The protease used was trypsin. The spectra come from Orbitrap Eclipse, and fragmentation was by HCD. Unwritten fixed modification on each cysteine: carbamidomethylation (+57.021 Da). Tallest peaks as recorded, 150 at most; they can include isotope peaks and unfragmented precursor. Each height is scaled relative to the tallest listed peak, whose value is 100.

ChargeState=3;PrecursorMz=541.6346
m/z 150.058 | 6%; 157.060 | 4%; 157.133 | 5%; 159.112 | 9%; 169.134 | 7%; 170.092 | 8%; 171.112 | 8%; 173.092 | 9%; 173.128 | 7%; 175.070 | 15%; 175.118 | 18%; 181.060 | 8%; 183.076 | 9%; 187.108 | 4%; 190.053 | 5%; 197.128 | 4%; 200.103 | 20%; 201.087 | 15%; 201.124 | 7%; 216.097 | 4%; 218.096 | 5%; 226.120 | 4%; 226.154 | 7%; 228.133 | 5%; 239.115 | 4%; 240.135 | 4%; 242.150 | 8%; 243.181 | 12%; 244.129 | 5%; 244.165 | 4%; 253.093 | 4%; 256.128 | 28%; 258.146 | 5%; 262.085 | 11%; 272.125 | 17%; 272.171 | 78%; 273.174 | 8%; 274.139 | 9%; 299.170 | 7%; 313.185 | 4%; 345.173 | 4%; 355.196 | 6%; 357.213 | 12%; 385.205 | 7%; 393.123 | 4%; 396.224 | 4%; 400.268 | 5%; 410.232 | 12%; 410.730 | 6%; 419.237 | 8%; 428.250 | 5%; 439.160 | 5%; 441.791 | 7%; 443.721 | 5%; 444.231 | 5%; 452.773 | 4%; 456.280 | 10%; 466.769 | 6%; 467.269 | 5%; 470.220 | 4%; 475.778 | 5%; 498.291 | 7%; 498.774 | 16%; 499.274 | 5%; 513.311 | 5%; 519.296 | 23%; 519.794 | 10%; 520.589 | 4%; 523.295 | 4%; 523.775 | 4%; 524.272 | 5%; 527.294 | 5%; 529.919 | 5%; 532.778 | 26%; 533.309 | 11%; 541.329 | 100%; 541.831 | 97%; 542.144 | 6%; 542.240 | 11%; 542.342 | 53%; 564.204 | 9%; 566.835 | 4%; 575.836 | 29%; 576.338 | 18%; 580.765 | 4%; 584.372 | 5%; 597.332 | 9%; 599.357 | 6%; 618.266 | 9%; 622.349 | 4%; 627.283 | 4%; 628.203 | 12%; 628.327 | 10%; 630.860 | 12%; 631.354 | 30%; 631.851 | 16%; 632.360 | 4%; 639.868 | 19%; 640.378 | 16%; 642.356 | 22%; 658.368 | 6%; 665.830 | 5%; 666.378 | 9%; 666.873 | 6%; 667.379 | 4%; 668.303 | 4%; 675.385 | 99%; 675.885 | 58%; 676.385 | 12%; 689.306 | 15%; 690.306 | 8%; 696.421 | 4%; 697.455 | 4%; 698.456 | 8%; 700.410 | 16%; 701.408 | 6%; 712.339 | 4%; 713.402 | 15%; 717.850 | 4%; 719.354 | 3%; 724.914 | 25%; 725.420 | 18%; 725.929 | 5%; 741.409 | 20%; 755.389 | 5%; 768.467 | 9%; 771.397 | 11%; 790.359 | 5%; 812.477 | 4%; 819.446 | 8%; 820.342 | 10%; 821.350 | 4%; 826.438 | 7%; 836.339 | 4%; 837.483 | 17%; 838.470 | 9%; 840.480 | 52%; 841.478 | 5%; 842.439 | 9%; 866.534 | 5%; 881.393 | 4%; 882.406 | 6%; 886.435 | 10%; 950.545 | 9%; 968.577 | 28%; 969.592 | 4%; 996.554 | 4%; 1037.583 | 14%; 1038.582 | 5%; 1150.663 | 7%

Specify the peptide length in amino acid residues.
Residue count: 15.

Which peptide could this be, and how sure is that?
SSVAQLSLHTAQKPR
Assignment confidence: 99%
Other candidates: none in contention

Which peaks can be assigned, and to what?
y1 +R 175.118
y2 +P 272.171
y3 +K 400.268
y5 +AQ 599.357
y6 +T 700.410
y7++ +H 419.237
y8 +L 950.545
y8++ 475.778
y9 +S 1037.583
y9++ 519.296
y10 +L 1150.663
y10++ 575.836
y11++ +Q 639.868
y12++ +A 675.385
y13++ +V 724.914
b2 +SS 175.070
b3 +V 274.139
b4 +A 345.173
y7-H2O 819.446
y7-H2O++ 410.232
y8-H2O++ 466.769
y10-H2O++ 566.835
y11-H2O++ 630.860
y11-NH3++ 631.354
y12-H2O++ 666.378
b2-H2O 157.060
b3-H2O 256.128
SV-CO internal 159.112
VA internal 171.112
TA internal 173.092
LS-CO internal 173.128
SV internal 187.108
AQ internal 200.103
LS internal 201.124
KP internal 226.154
HT internal 239.115
SVA-H2O internal 240.135
QL internal 242.150
SVA internal 258.146
VAQ internal 299.170
AQL internal 313.185
y2 iso1 273.174
y7-H2O++ iso1 410.730
y8-H2O++ iso1 467.269
y9++ iso1 519.794
y10++ iso1 576.338
y11-NH3++ iso1 631.851
y12++ iso1 675.885
y12++ iso2 676.385
y6 iso1 701.408
y13++ iso1 725.420
y9 iso1 1038.582

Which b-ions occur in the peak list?
b2, b3 and b4.

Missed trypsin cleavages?
Count: 0.

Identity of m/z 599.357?
Ion y5 is the peak at m/z 599.357: the last 5 residues (AQKPR), charge 1+.

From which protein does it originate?
Glutamyl-tRNA(Gln) amidotransferase subunit B, mitochondrial (Gatb, G3ID32), residues 43 to 57; the same sequence is also encoded elsewhere (other genes: 1).